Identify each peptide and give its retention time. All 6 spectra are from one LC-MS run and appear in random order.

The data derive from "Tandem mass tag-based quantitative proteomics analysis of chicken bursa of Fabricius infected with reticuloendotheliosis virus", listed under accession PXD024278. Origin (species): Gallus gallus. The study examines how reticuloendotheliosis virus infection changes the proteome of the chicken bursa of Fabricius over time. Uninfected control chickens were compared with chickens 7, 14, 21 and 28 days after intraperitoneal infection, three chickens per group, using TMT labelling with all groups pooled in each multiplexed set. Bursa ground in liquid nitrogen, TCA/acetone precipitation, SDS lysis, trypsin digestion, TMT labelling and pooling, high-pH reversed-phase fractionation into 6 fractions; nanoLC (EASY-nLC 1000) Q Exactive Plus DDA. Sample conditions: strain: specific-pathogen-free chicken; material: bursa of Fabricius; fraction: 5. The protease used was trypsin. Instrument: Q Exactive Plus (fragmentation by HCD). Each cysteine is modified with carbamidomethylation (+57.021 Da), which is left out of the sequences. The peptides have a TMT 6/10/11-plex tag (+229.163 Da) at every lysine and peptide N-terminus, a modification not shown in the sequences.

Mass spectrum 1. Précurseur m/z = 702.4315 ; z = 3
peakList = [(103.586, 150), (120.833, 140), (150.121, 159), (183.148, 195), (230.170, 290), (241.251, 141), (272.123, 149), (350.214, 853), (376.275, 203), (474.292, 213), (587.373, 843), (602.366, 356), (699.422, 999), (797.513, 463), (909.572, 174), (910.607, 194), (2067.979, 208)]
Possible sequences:
1) MLIPILTGQPLPPEK, 99%
Labelled peaks: y1 (376.275); y3 (602.366); y4 (699.422); y4^2+ (350.214); y6 (909.572); b2 (474.292); b3 (587.373); b5 (797.513); b6 (910.607); tag ion (230.170)
RT: 36.0 min

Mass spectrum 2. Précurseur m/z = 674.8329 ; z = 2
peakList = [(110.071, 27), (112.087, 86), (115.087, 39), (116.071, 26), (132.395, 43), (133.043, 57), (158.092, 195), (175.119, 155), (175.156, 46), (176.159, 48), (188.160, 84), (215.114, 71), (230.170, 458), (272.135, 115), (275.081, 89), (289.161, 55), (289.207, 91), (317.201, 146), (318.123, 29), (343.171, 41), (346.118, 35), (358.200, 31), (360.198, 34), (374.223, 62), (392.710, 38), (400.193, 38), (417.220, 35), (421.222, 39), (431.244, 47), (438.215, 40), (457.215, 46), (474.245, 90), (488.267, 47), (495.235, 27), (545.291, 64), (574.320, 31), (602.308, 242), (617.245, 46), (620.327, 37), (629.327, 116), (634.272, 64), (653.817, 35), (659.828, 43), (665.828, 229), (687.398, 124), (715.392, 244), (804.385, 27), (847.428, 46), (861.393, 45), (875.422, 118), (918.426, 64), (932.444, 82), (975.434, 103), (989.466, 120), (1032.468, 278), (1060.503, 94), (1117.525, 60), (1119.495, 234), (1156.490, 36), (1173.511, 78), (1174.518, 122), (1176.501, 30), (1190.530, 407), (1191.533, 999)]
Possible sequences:
1) SGGGGGICGGAGGR, 99%
Labelled peaks: y1 (175.119); y3 (289.161); y4 (360.198); y5 (417.220); y6 (474.245); y7 (634.272); y10 (861.393); y11 (918.426); y12 (975.434); y13 (1032.468); b1 (317.201); b2 (374.223); b3 (431.244); b4 (488.267); b5 (545.291); b6 (602.308); b7 (715.392); b8 (875.422); b9 (932.444); b10 (989.466); b11 (1060.503); b12 (1117.525); y1-17 (158.092); y2-17 (215.114); y3-17 (272.135); y4-17 (343.171); y5-17 (400.193); y6-17 (457.215); y7-17 (617.245); a1 (289.207); a7 (687.398); a8 (847.428); prec-18^2+ (665.828); int. CGG (275.081); int. CGGA (346.118); immonium R-17 (112.087); immonium C(cam) (133.043); tag ion (230.170)
RT: 8.3 min

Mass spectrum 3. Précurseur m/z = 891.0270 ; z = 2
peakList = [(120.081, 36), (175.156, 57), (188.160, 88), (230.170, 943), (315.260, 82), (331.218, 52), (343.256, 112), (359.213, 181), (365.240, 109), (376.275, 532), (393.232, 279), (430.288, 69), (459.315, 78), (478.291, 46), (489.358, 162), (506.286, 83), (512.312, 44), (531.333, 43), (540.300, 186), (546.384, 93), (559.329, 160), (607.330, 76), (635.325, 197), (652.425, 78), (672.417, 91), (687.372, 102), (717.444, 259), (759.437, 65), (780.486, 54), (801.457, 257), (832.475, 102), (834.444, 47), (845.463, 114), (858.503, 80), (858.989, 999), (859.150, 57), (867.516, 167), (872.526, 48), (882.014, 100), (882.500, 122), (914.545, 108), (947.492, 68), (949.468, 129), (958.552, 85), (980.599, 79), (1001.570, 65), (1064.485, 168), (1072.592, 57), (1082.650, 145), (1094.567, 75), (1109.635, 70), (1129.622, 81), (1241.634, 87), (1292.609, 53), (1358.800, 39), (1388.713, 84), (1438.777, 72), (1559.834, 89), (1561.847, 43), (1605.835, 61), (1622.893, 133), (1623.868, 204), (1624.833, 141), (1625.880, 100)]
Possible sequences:
1) LSELEISQYLK, 99%
Labelled peaks: y1 (376.275); y2 (489.358); y3 (652.425); y4 (780.486); y5 (867.516); y6 (980.599); y7 (1109.635); y10 (1438.777); b1 (343.256); b2 (430.288); b3 (559.329); b4 (672.417); b5 (801.457); b6 (914.545); b7 (1001.570); b8 (1129.622); a1 (315.260); a3 (531.333); prec-18^2+ (882.014); prec-17^2+ (882.500); tag ion (230.170)
Apparently also in the isolation window: EFEPLLNWM[Oxidation]K [z=2] - b2 (506.286); b3 (635.325); b5 (845.463); b6 (958.552); b7 (1072.592)
RT: 31.8 min

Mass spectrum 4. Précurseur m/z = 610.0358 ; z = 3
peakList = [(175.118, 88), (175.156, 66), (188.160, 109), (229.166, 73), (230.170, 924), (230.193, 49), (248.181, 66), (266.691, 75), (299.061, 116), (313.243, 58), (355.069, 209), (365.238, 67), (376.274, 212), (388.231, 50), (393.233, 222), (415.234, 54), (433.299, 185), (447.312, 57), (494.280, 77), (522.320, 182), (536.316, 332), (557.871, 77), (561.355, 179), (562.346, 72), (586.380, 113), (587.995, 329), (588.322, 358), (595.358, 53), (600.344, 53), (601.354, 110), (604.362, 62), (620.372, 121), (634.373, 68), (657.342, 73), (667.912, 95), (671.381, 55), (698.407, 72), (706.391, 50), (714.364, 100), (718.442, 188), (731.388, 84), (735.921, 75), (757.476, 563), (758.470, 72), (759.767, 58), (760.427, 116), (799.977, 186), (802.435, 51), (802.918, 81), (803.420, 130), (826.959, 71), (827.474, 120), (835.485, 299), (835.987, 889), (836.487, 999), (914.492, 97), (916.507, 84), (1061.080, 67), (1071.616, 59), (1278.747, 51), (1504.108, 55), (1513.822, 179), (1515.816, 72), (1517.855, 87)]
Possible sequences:
1) YTYGKPVQGK, 99%
Labelled peaks: y1 (376.274); y2 (433.299); y3 (561.355); y5 (757.476); y6^2+ (557.871); y7^2+ (586.380); y8^2+ (667.912); y9^2+ (718.442); b1 (393.233); b2 (494.280); b3 (657.342); b4 (714.364); b5 (1071.616); b5^2+ (536.316); b7^2+ (634.373); b8^2+ (698.407); a1 (365.238); prec-17^3+ (604.362); tag ion (230.170)
RT: 15.7 min

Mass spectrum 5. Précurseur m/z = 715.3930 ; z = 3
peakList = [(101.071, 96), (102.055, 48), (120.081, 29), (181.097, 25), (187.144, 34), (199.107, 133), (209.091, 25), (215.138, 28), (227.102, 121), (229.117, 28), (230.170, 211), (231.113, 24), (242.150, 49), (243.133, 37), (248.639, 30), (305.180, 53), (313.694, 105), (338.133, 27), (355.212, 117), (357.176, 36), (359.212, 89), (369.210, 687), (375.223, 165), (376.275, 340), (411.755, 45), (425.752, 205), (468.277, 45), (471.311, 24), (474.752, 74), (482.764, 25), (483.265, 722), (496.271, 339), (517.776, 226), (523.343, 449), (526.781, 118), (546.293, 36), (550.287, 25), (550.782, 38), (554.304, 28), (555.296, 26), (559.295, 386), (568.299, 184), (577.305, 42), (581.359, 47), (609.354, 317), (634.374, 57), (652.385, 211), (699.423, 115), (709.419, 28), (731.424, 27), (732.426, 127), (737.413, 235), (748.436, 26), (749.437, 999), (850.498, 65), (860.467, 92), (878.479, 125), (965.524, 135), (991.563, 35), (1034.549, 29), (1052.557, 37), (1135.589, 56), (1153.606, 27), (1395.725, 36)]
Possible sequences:
1) EHLQLDSTLEPEFK, 99%
Labelled peaks: y1 (376.275); y2 (523.343); y3 (652.385); y4 (749.437); y4^2+ (375.223); y5 (878.479); y6 (991.563); b1 (359.212); b2 (496.271); b2^2+ (248.639); b3 (609.354); b3^2+ (305.180); b4 (737.413); b4^2+ (369.210); b5 (850.498); b5^2+ (425.752); b6 (965.524); b6^2+ (483.265); b7 (1052.557); b7^2+ (526.781); b8 (1153.606); b8^2+ (577.305); b10 (1395.725); y3-18 (634.374); y4-18 (731.424); y5-18 (860.467); b6-17^2+ (474.752); b7-18 (1034.549); b7-18^2+ (517.776); b8-18 (1135.589); b8-18^2+ (568.299); a2 (468.277); a3 (581.359); a4 (709.419); int. TL-28 (187.144); int. EP-28 (199.107); int. EP-18 (209.091); int. TL (215.138); int. EP (227.102); int. LD (229.117); int. LQ (242.150); int. LE (243.133); int. QLD (357.176); immonium Q (101.071); immonium E (102.055); immonium F (120.081); tag ion (230.170)
RT: 25.4 min

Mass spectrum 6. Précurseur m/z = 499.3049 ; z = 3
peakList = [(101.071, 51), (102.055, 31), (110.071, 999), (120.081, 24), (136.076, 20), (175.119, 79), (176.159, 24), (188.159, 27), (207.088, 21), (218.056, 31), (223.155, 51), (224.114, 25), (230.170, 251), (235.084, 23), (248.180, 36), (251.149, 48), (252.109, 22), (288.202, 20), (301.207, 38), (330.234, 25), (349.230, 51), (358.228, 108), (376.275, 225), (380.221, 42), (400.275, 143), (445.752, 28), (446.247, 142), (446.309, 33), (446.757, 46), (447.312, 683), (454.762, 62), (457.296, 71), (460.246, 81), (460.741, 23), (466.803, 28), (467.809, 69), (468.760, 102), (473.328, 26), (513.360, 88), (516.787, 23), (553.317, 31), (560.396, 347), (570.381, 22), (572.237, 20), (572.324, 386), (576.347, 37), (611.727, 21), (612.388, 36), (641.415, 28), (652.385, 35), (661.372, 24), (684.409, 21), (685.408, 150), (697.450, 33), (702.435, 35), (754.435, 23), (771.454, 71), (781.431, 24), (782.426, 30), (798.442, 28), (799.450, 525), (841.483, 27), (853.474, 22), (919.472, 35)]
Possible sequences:
1) QVDLNHLAK, 99%
Labelled peaks: y1 (376.275); y2 (447.312); y3 (560.396); y4 (697.450); y4^2+ (349.230); b1 (358.228); b2 (457.296); b3 (572.324); b4 (685.408); b5 (799.450); b6^2+ (468.760); b5-17 (782.426); b6-17^2+ (460.246); b7-17^2+ (516.787); a1 (330.234); a5 (771.454); int. HL-28 (223.155); int. NH-28 (224.114); int. HL (251.149); int. NH (252.109); immonium Q (101.071); immonium H (110.071); tag ion (230.170)
RT: 19.2 min